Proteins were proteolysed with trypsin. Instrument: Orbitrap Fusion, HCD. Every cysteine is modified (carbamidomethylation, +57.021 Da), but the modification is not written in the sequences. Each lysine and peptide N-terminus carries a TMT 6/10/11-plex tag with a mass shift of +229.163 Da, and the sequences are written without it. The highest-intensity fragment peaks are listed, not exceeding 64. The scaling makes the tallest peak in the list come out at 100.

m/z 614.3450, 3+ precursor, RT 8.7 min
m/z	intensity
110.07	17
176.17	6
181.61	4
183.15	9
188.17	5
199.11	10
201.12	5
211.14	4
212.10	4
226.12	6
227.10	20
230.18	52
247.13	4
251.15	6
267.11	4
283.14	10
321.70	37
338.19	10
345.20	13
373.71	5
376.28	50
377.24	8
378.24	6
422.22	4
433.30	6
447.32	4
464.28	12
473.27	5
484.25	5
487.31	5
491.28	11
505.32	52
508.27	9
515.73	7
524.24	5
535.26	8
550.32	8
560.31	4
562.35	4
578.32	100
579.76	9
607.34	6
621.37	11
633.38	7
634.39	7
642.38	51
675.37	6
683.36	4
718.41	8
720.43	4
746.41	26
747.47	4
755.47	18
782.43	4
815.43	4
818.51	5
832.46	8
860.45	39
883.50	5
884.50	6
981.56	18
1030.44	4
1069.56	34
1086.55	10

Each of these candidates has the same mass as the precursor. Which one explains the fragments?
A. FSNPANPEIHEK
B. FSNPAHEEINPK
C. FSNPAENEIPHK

FSNPANPEIHEK, candidate A.

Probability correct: 0.99
Peak labels: 578.32 -> b3+ | 505.32 -> y2+ | 642.38 -> y3+ | 376.28 -> y1+ | 860.45 -> b6+ | 321.70 -> y3++ | 746.41 -> b5+ | 227.10 -> int(PE) | 755.47 -> y4+ | 981.56 -> y6+ | 110.07 -> imm(H) | 464.28 -> b2+ | 491.28 -> y6++ | 1086.55 -> b8+ | 199.11 -> int(PE-CO) | 283.14 -> int(NPA) | 550.32 -> a3+ | 377.24 -> b1+ | 832.46 -> a6+ | 718.41 -> a5+ | 675.37 -> b4+ | 378.24 -> y4++ | 884.50 -> y5+ | 251.15 -> int(IH) | 487.31 -> y2-H2O+ | 267.11 -> int(HE) | 212.10 -> int(NP) | 560.31 -> b3-H2O+